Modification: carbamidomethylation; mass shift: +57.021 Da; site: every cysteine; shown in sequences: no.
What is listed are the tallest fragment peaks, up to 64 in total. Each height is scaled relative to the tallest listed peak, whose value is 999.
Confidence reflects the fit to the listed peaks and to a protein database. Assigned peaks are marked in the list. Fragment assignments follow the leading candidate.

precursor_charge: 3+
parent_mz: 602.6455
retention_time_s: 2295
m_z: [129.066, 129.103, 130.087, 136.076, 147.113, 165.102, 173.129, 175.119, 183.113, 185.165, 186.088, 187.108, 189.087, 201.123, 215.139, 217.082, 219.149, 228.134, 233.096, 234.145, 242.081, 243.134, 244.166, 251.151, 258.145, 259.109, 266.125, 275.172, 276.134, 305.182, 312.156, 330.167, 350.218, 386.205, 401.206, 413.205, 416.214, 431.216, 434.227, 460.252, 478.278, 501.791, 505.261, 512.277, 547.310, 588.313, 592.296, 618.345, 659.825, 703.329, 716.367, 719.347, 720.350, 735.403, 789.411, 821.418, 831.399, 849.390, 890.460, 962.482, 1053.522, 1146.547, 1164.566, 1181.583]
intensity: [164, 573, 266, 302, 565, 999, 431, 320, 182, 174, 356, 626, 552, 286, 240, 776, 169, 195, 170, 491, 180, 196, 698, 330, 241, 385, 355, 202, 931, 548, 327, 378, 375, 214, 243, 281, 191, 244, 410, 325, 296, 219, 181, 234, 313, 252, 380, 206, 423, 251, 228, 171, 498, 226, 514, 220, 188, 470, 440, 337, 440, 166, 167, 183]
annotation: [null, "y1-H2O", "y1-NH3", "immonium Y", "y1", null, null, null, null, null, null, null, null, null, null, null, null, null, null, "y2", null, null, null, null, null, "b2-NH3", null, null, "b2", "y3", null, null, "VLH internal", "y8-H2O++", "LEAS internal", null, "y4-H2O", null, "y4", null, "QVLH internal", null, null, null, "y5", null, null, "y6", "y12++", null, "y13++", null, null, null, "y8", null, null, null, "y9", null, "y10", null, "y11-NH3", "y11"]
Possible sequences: {"FQVLHQYTGNALEASK": "secure, 99%"}
Modifications: none
Elemental formula: C81H124N22O25
Calculated monoisotopic mass: 1804.9108 Da
Explained intensity: 40%
Bond coverage: 13 of 15
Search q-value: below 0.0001
Precursor neutral mass: 1804.915 Da
Stretches of unproven order: F1-Q2, G9-N10
Probably mixed in: SEITVNAQLEQSTEQK/3 at m/z 602.30, with 217.08 b2 | 275.17 y2 | 330.17 b3 | 431.22 b4 | 505.26 y4 | 592.30 y5 | 720.35 y6 | 849.39 y7 | 962.48 y8

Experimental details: The sample was digested using trypsin. Fragmentation was done with HCD.